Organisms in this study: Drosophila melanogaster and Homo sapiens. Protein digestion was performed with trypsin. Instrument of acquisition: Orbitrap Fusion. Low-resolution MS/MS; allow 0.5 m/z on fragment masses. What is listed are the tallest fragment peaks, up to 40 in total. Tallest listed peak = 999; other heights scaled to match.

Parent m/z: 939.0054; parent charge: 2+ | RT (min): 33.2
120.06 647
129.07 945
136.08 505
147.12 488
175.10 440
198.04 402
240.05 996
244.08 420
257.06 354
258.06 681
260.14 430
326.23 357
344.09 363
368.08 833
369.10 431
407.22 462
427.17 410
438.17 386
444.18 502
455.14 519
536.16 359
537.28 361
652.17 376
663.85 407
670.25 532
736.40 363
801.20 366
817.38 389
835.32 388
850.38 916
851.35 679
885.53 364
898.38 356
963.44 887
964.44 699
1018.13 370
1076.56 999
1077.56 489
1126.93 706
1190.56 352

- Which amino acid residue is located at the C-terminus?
  Lysine, i.e. K.

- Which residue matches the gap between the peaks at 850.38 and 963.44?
  Gap of 113.06 observed, consistent with residue mass 113.08 for leucine or isoleucine (L/I).

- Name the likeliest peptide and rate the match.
  EQQSQSLLLNSLEFIK
How sure: firm
Other possibilities: none

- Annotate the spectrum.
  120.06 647 imm F
129.07 945 y1-H2O
136.08 505 none
147.12 488 y1
175.10 440 none
198.04 402 none
240.05 996 b2-H2O
244.08 420 none
257.06 354 none
258.06 681 b2
260.14 430 y2
326.23 357 none
344.09 363 none
368.08 833 b3-H2O
369.10 431 none
407.22 462 y3
427.17 410 none
438.17 386 none
444.18 502 none
455.14 519 b4-H2O
536.16 359 y4
537.28 361 none
652.17 376 none
663.85 407 none
670.25 532 b6-H2O
736.40 363 y6
801.20 366 b7
817.38 389 none
835.32 388 none
850.38 916 y7
851.35 679 none
885.53 364 none
898.38 356 none
963.44 887 y8
964.44 699 y8 iso1
1018.13 370 none
1076.56 999 y9
1077.56 489 y9 iso1
1126.93 706 none
1190.56 352 none